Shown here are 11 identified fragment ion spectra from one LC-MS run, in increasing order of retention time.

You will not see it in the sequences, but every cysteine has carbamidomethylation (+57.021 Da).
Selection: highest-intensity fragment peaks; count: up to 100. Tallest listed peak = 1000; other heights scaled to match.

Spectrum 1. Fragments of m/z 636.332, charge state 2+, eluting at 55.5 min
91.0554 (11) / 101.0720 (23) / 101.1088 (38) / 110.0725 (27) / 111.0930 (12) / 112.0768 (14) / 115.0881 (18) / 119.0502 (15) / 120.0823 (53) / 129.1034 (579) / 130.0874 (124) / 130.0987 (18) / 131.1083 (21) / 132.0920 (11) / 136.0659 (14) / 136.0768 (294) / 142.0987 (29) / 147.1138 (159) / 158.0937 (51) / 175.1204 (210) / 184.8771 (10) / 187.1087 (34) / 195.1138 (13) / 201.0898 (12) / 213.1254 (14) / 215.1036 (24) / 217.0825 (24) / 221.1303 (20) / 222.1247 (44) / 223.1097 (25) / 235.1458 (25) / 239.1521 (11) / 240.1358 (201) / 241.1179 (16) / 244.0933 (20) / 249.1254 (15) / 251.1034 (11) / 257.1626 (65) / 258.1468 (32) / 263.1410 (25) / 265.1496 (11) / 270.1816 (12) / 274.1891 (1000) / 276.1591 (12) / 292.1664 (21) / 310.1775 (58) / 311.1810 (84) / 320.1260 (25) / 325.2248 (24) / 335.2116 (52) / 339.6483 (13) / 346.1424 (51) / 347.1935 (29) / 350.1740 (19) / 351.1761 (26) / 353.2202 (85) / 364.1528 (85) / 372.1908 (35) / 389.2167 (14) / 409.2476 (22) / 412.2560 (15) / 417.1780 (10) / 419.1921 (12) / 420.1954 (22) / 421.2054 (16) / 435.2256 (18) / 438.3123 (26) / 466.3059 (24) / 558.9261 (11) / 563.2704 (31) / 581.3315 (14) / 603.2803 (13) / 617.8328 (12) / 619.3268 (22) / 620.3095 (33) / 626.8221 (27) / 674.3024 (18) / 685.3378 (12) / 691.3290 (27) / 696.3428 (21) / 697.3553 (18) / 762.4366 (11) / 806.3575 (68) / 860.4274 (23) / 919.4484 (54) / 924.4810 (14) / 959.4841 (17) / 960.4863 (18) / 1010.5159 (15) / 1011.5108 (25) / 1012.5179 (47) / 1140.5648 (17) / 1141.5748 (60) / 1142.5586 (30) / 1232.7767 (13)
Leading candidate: [-17.0265]-QKILDQSEAEK (confident)
PTMs: cyclisation to pyroglutamate on the N-terminus | Share of listed intensity explained: 35% | Taxon: Mus musculus
Annotated peaks: 101.0720 (Imm-Q) | 101.1088 (Imm-K) | 129.1034 (y(1)-H2O) | 130.0874 (y(1)-NH3) | 147.1138 (y(1)) | 222.1247 (b(2)-H2O) | 223.1097 (b(2)-NH3) | 240.1358 (b(2)) | 258.1468 (y(2)-H2O) | 276.1591 (y(2)) | 325.2248 (a(3)) | 335.2116 (b(3)-H2O) | 347.1935 (y(3)) | 353.2202 (b(3)) | 438.3123 (a(4)) | 466.3059 (b(4)) | 563.2704 (y(5)) | 581.3315 (b(5)) | 674.3024 (y(6)-NH3) | 691.3290 (y(6)) | 806.3575 (y(7)) | 919.4484 (y(8))

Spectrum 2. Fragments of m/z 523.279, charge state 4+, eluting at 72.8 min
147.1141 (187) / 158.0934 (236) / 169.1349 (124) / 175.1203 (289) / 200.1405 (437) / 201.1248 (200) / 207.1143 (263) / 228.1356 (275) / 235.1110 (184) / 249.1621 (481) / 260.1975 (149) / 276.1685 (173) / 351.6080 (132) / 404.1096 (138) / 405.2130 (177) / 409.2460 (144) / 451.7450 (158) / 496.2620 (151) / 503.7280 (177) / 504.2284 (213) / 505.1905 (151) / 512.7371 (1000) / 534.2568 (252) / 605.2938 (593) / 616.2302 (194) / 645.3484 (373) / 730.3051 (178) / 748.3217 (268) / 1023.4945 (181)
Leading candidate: AYKKELEEQLGPVAEETR (probable)
PTMs: none | Share of listed intensity explained: 36% | Taxon: Mus musculus
Annotated peaks: 158.0934 (y(1)-NH3) | 175.1203 (y(1)) | 207.1143 (a(2)) | 235.1110 (b(2)) | 276.1685 (y(2)) | 405.2130 (y(3)) | 496.2620 (b(8)++) | 534.2568 (y(4)) | 605.2938 (y(5)) | 645.3484 (b(11)++)

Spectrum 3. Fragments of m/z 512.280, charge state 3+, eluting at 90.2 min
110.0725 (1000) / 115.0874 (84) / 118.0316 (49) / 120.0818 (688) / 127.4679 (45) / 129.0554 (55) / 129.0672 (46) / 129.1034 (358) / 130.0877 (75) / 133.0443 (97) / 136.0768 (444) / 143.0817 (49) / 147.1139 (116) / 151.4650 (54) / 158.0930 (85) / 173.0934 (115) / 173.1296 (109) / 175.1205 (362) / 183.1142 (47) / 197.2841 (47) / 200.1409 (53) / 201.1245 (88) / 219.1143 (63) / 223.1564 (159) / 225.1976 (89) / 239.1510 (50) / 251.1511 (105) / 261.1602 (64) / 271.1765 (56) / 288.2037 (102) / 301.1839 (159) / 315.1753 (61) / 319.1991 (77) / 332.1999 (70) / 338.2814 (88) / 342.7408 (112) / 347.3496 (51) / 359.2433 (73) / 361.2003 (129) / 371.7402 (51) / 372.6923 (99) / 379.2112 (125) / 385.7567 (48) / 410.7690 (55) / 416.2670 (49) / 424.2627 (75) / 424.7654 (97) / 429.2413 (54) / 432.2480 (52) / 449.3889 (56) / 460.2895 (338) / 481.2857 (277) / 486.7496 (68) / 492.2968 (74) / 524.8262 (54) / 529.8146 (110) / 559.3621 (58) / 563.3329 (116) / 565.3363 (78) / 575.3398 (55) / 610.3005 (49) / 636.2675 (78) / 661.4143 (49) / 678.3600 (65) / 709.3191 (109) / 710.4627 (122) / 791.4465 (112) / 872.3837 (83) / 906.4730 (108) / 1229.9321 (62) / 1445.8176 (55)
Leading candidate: HIQLHDLDFQIR (confident)
PTMs: none | Share of listed intensity explained: 43% | Taxon: Mus musculus
Annotated peaks: 110.0725 (Imm-H) | 120.0818 (Imm-F) | 158.0930 (y(1)-NH3) | 175.1205 (y(1)) | 223.1564 (a(2)) | 251.1511 (b(2)) | 271.1765 (y(2)-NH3) | 288.2037 (y(2)) | 315.1753 (b(5)++) | 361.2003 (b(3)-H2O) | 372.6923 (b(6)++) | 379.2112 (b(3)) | 416.2670 (y(3)) | 429.2413 (b(7)++) | 486.7496 (b(8)++) | 492.2968 (b(4)) | 563.3329 (y(4)) | 678.3600 (y(5)) | 791.4465 (y(6)) | 906.4730 (y(7))

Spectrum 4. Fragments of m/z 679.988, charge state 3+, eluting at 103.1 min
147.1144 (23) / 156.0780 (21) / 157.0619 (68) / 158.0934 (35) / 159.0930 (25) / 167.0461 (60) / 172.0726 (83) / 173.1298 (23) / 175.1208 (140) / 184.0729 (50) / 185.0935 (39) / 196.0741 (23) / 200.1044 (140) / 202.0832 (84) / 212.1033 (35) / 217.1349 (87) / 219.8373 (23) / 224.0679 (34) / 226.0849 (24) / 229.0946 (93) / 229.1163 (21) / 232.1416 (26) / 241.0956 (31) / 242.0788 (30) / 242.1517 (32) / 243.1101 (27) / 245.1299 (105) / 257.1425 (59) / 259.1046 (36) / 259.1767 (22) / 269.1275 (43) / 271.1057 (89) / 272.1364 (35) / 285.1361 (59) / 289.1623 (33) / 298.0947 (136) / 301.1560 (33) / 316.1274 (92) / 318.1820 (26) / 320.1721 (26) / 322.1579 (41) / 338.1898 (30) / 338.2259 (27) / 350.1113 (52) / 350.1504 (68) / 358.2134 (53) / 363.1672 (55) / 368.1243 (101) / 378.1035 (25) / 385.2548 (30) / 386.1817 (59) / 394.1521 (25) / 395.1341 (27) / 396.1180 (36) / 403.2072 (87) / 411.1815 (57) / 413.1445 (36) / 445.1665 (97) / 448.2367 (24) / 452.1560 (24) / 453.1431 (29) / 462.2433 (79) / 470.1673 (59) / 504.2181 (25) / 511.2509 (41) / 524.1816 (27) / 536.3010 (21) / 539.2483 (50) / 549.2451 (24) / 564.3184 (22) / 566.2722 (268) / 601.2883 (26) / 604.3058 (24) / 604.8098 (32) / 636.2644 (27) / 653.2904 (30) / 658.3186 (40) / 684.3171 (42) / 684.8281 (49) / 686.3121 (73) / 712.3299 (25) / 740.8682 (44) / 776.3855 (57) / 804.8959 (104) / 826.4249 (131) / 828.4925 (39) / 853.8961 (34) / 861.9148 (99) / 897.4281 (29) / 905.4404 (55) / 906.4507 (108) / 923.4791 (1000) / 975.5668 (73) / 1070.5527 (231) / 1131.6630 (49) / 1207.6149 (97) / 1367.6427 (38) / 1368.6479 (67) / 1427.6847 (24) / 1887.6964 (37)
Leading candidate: GGNSNGALCHFPFLYNNR (confident)
PTMs: only the fixed ones | Share of listed intensity explained: 62% | Taxon: Mus musculus
Annotated peaks: 158.0934 (y(1)-NH3) | 172.0726 (int(GN)) | 175.1208 (y(1)) | 184.0729 (int(NS-H2O)) | 202.0832 (int(NS)) | 217.1349 (int(FP-CO)) | 229.0946 (b(3)) | 241.0956 (int(GNS-H2O)) | 242.1517 (int(GAL)) | 243.1101 (int(NGA)) | 245.1299 (int(FP)) | 257.1425 (int(HF-CO)) | 259.1046 (int(GNS)) | 272.1364 (y(2)-NH3) | 285.1361 (int(HF)) | 289.1623 (y(2)) | 316.1274 (b(4)) | 358.2134 (int(PFL)) | 386.1817 (y(3)-NH3) | 403.2072 (y(3)) | 411.1815 (int(LCH)) | 413.1445 (b(5)-NH3) | 445.1665 (int(CHF)) | 462.2433 (y(7)++) | 470.1673 (b(6)-NH3) | 549.2451 (y(4)-NH3) | 566.2722 (y(4)) | 604.3058 (y(9)++) | 604.8098 (y(9)++ isotope) | 684.3171 (y(10)++) | 740.8682 (y(11)++) | 776.3855 (y(12)++) | 804.8959 (y(13)++) | 826.4249 (y(6)) | 861.9148 (y(14)++) | 905.4404 (y(15)++) | 906.4507 (y(7)-NH3) | 923.4791 (y(7)) | 1070.5527 (y(8)) | 1207.6149 (y(9)) | 1367.6427 (y(10))

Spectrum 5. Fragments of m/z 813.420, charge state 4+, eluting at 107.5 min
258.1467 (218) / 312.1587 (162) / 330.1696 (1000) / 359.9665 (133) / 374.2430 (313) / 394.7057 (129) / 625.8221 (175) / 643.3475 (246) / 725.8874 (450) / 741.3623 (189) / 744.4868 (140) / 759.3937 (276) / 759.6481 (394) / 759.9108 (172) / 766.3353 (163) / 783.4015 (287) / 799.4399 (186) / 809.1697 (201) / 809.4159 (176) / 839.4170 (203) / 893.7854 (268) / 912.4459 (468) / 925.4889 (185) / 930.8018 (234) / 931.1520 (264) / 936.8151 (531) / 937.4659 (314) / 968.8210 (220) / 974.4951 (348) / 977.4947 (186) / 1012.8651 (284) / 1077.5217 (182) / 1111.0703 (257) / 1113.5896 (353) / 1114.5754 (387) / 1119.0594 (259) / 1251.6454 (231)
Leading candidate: SELLESLNKDAVKEEDSLHWQRPGDVQK (probable)
PTMs: none | Share of listed intensity explained: 53% | Taxon: Mus musculus
Annotated peaks: 258.1467 (y(2)-NH3) | 312.1587 (b(3)-H2O) | 330.1696 (b(3)) | 374.2430 (y(3)) | 625.8221 (y(10)++) | 643.3475 (y(6)) | 725.8874 (y(12)++) | 783.4015 (y(13)++) | 809.1697 (p-NH3++++) | 809.4159 (p-NH3++++ isotope) | 839.4170 (y(14)-NH3++) | 912.4459 (y(15)++) | 936.8151 (y(24)+++) | 974.4951 (y(25)+++) | 1113.5896 (y(9)) | 1119.0594 (y(19)++)

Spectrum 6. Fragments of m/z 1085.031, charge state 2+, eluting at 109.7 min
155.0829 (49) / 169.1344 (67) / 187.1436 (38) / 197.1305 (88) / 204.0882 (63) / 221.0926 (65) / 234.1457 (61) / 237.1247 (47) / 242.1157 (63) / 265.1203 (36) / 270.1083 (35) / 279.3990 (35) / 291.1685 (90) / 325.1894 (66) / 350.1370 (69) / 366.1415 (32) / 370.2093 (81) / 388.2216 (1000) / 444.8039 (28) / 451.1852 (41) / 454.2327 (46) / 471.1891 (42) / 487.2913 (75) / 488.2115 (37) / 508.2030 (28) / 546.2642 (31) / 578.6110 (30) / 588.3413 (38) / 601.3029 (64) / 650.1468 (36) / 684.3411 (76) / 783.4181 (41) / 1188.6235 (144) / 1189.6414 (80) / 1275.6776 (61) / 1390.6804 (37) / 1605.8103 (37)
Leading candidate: ITYGETGGNSPVQEFTVPGSK with an M+1 precursor (probable)
PTMs: none | Share of listed intensity explained: 76%
Annotated peaks: 155.0829 (int(PG)) | 187.1436 (a(2)) | 197.1305 (b(2)-H2O) | 221.0926 (int(YG)) | 234.1457 (y(2)) | 237.1247 (int(TY-CO)) | 242.1157 (int(PGS)) | 265.1203 (int(TY)) | 291.1685 (y(3)) | 325.1894 (int(PVQ)) | 350.1370 (int(YGE)) | 370.2093 (y(4)-H2O) | 388.2216 (y(4)) | 451.1852 (int(TYGE)) | 454.2327 (int(PVQE)) | 487.2913 (y(5)) | 546.2642 (b(5)-H2O) | 588.3413 (y(6)) | 601.3029 (int(PVQEF)) | 1188.6235 (y(11)) | 1275.6776 (y(12))

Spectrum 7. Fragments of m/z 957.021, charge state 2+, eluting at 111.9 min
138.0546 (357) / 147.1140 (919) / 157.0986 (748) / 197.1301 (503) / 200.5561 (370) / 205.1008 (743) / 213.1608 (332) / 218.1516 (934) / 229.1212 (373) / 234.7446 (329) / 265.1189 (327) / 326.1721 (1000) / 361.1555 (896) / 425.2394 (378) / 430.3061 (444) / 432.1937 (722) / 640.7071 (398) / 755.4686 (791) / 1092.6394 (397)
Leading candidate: TMQALEFHTVPVEVLAK (probable)
PTMs: none | Share of listed intensity explained: 77% | Taxon: Mus musculus
Annotated peaks: 147.1140 (y(1)) | 197.1301 (int(VP)) | 205.1008 (a(2)) | 213.1608 (int(VL)) | 218.1516 (y(2)) | 229.1212 (int(VE)) | 326.1721 (int(PVE)) | 361.1555 (b(3)) | 425.2394 (int(VPVE)) | 430.3061 (y(4)) | 432.1937 (b(4)) | 755.4686 (y(7)) | 1092.6394 (y(10))

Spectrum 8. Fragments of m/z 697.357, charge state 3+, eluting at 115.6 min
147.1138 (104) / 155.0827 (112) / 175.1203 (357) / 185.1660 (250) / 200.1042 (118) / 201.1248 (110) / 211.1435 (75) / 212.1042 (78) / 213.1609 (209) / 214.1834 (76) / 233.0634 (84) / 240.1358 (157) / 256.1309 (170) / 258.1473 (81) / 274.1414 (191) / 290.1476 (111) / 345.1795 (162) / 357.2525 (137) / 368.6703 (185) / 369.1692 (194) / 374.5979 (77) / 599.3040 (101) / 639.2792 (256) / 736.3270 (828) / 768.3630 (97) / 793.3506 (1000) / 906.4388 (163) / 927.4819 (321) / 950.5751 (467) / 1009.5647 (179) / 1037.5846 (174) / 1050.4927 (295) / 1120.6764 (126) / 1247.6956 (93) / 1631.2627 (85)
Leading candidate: LVAQLDTEGIGSLGPGYEDR (probable)
PTMs: none | Share of listed intensity explained: 64% | Taxon: Mus musculus
Annotated peaks: 155.0827 (int(GP)) | 175.1203 (y(1)) | 185.1660 (a(2)) | 200.1042 (int(AQ)) | 201.1248 (int(SL)) | 212.1042 (int(GPG)) | 213.1609 (b(2)) | 240.1358 (int(IGS-H2O)) | 258.1473 (int(IGS)) | 290.1476 (y(2)) | 368.6703 (y(6)++) | 639.2792 (y(5)) | 736.3270 (y(6)) | 793.3506 (y(7)) | 906.4388 (y(8)) | 927.4819 (b(9)) | 1050.4927 (y(10))

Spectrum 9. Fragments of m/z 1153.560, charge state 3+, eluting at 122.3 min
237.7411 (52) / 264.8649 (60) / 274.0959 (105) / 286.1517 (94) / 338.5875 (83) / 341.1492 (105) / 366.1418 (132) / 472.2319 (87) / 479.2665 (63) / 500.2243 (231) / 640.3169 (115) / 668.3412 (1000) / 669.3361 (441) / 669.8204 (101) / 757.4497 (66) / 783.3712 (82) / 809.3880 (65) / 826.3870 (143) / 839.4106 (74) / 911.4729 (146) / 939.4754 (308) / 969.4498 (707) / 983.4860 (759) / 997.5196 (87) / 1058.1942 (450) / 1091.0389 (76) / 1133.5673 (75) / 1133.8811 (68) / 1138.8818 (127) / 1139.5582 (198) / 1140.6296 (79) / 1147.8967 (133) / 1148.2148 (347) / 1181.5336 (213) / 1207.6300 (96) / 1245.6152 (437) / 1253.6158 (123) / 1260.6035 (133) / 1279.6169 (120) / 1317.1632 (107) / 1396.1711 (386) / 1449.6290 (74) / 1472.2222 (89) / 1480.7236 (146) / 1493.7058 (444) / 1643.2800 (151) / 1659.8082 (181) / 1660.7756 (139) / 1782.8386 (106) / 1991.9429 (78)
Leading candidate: GNDGRPTQLPNEVDAAFPLERPDWDYTTQR (probable)
PTMs: none | Share of listed intensity explained: 63%
Annotated peaks: 286.1517 (y(2)-NH3) | 341.1492 (int(PNE)) | 472.2319 (a(5)) | 500.2243 (b(5)) | 640.3169 (b(12)++) | 668.3412 (y(5)) | 783.3712 (y(6)) | 809.3880 (b(16)-H2O++) | 826.3870 (b(8)) | 911.4729 (a(9)) | 939.4754 (b(9)) | 969.4498 (y(7)) | 983.4860 (y(16)++) | 1058.1942 (y(27)+++) | 1181.5336 (y(9)) | 1245.6152 (b(23)++) | 1260.6035 (y(21)++) | 1279.6169 (b(12)) | 1396.1711 (b(25)++) | 1493.7058 (b(14)) | 1782.8386 (b(17))

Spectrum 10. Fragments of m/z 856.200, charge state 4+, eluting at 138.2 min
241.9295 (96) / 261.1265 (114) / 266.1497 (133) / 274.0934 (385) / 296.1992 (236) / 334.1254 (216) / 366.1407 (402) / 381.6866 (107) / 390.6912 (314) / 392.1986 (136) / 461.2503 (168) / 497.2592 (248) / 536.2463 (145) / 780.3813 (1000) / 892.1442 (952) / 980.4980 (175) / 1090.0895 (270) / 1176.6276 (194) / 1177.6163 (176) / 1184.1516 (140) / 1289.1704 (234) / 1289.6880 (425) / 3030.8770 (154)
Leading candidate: VTIM[+15.9949]WTPPDSVVSGYRVEVLPVSLPGEHGQR (probable)
PTMs: oxidation on M4 | Share of listed intensity explained: 72% | Taxon: Mus musculus
Annotated peaks: 261.1265 (int(IM[+15.9949])) | 296.1992 (b(3)-H2O) | 334.1254 (int(M[+15.9949]W)) | 381.6866 (y(7)-H2O++) | 390.6912 (y(7)++) | 461.2503 (b(4)) | 497.2592 (y(4)) | 780.3813 (y(7)) | 892.1442 (y(25)+++) | 980.4980 (y(9)) | 1090.0895 (y(20)++) | 1176.6276 (y(11)) | 1289.1704 (y(24)++) | 1289.6880 (y(12))

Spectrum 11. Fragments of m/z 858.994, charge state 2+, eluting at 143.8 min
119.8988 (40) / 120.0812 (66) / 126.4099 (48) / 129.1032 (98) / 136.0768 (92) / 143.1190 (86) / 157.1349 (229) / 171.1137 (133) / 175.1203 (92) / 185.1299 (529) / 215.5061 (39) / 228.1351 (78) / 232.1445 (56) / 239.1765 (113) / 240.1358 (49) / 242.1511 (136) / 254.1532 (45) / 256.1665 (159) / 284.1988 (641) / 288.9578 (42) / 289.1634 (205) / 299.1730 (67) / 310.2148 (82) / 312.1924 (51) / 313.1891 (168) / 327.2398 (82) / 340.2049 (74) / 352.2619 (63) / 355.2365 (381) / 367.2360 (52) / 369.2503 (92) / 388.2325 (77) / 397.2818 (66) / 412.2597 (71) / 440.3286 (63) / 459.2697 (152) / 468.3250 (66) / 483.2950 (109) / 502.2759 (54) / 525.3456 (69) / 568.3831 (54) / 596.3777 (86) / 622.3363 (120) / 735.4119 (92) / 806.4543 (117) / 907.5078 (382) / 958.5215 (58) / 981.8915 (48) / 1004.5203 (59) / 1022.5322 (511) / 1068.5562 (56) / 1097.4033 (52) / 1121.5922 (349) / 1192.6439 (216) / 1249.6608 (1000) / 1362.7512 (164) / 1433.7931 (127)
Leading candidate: ALVALGAVDTALYAVGGR (confident)
PTMs: none | Share of listed intensity explained: 80%
Annotated peaks: 136.0768 (Imm-Y) | 143.1190 (int(VA-CO)) | 157.1349 (a(2)) | 171.1137 (int(VA)) | 175.1203 (y(1)) | 185.1299 (b(2)) | 228.1351 (int(GAV)) | 232.1445 (y(2)) | 242.1511 (int(ALG)) | 284.1988 (b(3)) | 289.1634 (y(3)) | 313.1891 (int(ALGA)) | 327.2398 (a(4)) | 355.2365 (b(4)) | 388.2325 (y(4)) | 397.2818 (int(LVAL)) | 440.3286 (a(5)) | 459.2697 (y(5)) | 468.3250 (b(5)) | 525.3456 (b(6)) | 568.3831 (a(7)) | 596.3777 (b(7)) | 622.3363 (y(6)) | 735.4119 (y(7)) | 806.4543 (y(8)) | 907.5078 (y(9)) | 1004.5203 (y(10)-H2O) | 1022.5322 (y(10)) | 1121.5922 (y(11)) | 1192.6439 (y(12)) | 1249.6608 (y(13)) | 1362.7512 (y(14)) | 1433.7931 (y(15))

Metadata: Sample source (organism): Mus musculus. The sample: strain: AML12; material: extracellular vesicles from hepatocyte conditioned medium; genotype: wild type; medium: serum-free medium; time: 48 h conditioning; extract: ultracentrifugation EV pellet. Peptides were generated by digestion with trypsin. Acquisition instrument: Q Exactive.